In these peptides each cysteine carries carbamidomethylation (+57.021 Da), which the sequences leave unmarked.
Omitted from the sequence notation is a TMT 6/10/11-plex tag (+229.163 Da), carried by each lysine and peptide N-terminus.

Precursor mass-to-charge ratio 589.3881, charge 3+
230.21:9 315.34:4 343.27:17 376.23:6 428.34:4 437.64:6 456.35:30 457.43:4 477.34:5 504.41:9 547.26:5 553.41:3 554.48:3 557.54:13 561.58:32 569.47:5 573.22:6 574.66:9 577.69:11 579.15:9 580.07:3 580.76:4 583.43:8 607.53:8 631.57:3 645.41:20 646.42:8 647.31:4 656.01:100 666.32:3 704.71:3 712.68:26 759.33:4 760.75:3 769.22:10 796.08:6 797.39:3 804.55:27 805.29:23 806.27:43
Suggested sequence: LLPPKNPATK, probability 0.99
Error: -0.5 ppm
Bonds covered: 7 of 9
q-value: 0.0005
Source protein: Copine-3 (CPNE3, O75131)
Protein positions: 524-533
Observed mass: 1765.142 Da
Residues the ladder does not order: P4-K5, P7-A8
Assignments: y1 at 376.23, y2 at 477.34, y4 at 645.41, y5 at 759.33, y7++ at 607.53, y8++ at 656.01, y9++ at 712.68, b1 at 343.27, b2 at 456.35, b3 at 553.41, b5++ at 504.41, b6++ at 561.58, a1 at 315.34, a2 at 428.34, parent-H2O+++ at 583.43, b2 isotope at 457.43, y4 isotope at 646.42

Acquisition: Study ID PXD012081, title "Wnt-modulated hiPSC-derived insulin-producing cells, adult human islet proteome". The origin of the sample is Homo sapiens. Sample details: run type: fraction series; material: hiPSC-derived pancreatic endocrine cells and adult pancreatic islets (mixed in TMT pool); extract: basic pH reversed-phase peptide fraction. Digested with trypsin. Spectra were acquired by CID fragmentation; the instrument was Orbitrap Fusion. Fragment tolerance: 0.5 m/z.